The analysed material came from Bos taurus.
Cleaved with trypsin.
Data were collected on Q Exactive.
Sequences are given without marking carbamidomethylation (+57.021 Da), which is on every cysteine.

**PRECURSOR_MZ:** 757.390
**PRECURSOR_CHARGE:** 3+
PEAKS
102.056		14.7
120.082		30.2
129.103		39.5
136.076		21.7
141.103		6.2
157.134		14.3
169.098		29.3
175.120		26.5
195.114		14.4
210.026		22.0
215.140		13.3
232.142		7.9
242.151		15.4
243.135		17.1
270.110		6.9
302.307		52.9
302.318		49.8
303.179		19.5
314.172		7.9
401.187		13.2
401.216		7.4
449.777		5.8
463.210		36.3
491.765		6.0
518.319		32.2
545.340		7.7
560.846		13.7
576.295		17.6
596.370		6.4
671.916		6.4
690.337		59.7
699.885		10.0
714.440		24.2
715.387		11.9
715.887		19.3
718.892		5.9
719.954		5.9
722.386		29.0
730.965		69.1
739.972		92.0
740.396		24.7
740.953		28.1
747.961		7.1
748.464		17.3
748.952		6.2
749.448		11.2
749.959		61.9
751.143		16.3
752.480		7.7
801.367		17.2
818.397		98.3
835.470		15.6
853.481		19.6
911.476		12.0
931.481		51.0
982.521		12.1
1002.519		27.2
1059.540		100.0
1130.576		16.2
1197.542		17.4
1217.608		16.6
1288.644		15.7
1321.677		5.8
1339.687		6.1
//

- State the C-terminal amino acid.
  It is arginine (R).

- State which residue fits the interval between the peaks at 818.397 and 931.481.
  The separation is 113.084, consistent with leucine or isoleucine (L/I) at residue mass 113.084.

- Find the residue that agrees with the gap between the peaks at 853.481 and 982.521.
  The step is 129.040; glutamate (E) has residue mass 129.043 and matches it.

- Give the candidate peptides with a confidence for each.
  ESKNPAILEASAGAIQNLCAGR (90%)

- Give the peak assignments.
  {"y1 +R": 175.120, "y2 +G": 232.142, "y3 +A": 303.179, "y4 +C": 463.210, "y5 +L": 576.295, "y6 +N": 690.337, "y7 +Q": 818.397, "y8 +I": 931.481, "y9 +A": 1002.519, "y10 +G": 1059.540, "y11 +A": 1130.576, "y12 +S": 1217.608, "y13 +A": 1288.644, "b7": 740.396, "b8 +L": 853.481, "b9 +E": 982.521, "b9^2": 491.765, "b14": 1339.687, "y7-17": 801.367, "y7-17^2": 401.187, "b7-18": 722.386, "b8-18": 835.470, "b14-18": 1321.677, "a1": 102.056, "internal PA-28": 141.103, "internal PA": 169.098, "internal LE-28": 215.140, "internal IQ": 242.151, "internal LE": 243.135, "internal LEA": 314.172}

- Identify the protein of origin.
  Catenin delta 1 (CTNND1, A0ABI0NUK1), residues 668 to 689.

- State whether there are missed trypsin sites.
  1, namely after K3.